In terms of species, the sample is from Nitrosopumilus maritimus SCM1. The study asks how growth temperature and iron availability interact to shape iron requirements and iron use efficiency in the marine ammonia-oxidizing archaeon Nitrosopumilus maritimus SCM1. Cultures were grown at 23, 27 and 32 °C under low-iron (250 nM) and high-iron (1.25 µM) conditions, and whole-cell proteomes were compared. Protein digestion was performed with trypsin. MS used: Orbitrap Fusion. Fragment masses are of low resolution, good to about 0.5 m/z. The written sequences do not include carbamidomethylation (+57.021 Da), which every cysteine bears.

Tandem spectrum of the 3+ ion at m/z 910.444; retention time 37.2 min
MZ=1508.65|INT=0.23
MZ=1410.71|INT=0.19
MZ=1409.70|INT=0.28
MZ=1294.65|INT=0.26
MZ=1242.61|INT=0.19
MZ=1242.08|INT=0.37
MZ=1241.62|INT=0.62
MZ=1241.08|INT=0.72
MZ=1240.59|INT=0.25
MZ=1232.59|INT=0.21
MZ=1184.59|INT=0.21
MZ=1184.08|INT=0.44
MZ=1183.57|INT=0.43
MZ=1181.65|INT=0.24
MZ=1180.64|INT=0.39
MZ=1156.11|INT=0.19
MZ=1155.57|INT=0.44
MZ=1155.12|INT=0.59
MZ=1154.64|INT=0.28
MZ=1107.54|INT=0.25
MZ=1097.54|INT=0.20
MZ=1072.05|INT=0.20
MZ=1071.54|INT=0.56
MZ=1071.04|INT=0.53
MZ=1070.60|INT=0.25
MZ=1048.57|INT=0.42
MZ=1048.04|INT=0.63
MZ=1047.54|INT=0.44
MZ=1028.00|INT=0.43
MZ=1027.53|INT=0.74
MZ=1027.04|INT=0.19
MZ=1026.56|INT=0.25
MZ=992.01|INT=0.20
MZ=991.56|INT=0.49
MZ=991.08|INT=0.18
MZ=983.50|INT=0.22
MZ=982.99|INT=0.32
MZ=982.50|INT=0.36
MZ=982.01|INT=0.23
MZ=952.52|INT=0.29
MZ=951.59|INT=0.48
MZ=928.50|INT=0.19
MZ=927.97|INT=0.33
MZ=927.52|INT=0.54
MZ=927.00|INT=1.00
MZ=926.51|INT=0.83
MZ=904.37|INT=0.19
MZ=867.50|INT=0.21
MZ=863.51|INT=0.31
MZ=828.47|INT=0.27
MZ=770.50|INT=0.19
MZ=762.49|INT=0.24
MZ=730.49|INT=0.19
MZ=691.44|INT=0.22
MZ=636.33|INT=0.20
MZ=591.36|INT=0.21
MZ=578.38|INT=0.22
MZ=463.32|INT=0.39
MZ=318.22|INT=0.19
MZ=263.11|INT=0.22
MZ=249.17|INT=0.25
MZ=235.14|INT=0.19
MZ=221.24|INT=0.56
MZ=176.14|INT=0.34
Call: FSTSNVIEPVFVDNPSEHGYSYIK - very high, 99%
Modified residues: none
Formula: C125H181N29O40
Calculated mass: 2728.3021 Da
Share of listed intensity explained: 22%
Backbone bonds with an ion: 11 of 23
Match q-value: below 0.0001
Protein: Uncharacterized protein (Nmar_1419, A9A3Q3)
Precursor neutral mass: 2728.310 Da
Fragment annotation:
ion	m/z
b2	235.14
b3-H2O	318.22
b6	636.33
y6	730.49
y14 2+	828.47
y7 or b16 2+	867.50
y16 2+	926.51
y17-H2O 2+	982.01
y17 2+	991.08
y18 2+	1047.54
y19 2+	1097.54
y10	1180.64
y10 13C	1181.65
y11	1294.65
y12	1409.70
y12 13C	1410.71
y13	1508.65